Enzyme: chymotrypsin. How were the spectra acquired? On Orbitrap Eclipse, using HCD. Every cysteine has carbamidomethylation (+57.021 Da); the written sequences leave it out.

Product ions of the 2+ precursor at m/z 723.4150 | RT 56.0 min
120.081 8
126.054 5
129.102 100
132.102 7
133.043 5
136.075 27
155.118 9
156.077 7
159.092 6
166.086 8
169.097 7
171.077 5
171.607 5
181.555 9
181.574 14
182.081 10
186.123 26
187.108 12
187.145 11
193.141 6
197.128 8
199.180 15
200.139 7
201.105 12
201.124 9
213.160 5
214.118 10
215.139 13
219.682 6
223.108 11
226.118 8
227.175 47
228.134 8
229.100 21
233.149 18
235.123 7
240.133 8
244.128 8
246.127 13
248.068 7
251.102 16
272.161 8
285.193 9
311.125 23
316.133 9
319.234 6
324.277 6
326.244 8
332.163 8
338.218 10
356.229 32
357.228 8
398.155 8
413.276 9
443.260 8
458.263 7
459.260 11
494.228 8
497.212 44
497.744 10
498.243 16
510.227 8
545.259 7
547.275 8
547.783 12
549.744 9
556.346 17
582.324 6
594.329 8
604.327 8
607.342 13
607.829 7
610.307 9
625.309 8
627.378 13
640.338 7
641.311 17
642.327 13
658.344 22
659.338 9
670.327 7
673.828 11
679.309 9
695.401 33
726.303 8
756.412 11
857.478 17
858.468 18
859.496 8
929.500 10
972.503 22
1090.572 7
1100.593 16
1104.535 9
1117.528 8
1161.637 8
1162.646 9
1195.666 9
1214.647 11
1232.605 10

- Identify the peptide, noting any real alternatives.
  1) VGKASLAETDKITL [0.99]

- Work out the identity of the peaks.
  129.102 -> a2 | 132.102 -> y1 | 215.139 -> y2-H2O | 233.149 -> y2 | 272.161 -> int(ASL) | 285.193 -> b3 | 338.218 -> b4-H2O | 356.229 -> b4 | 443.260 -> b5 | 458.263 -> int(TDKI) | 556.346 -> b6 | 607.342 -> b12++ | 627.378 -> b7 | 857.478 -> b9 | 972.503 -> b10 | 1100.593 -> b11 | 1161.637 -> y11 | 1162.646 -> y11 M+1 | 1195.666 -> b12-H2O

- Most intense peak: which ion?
  At m/z 129.102 the ion is a2, which denotes the first 2 residues (VG), charge 1+, minus CO.

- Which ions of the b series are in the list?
  b3, b4, b5, b6, b7, b9, b10, b11 and b12.

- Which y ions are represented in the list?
  y1, y2 and y11.

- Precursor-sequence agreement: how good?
  By calculation the m/z is 723.4141, which means an error of +1.2 ppm.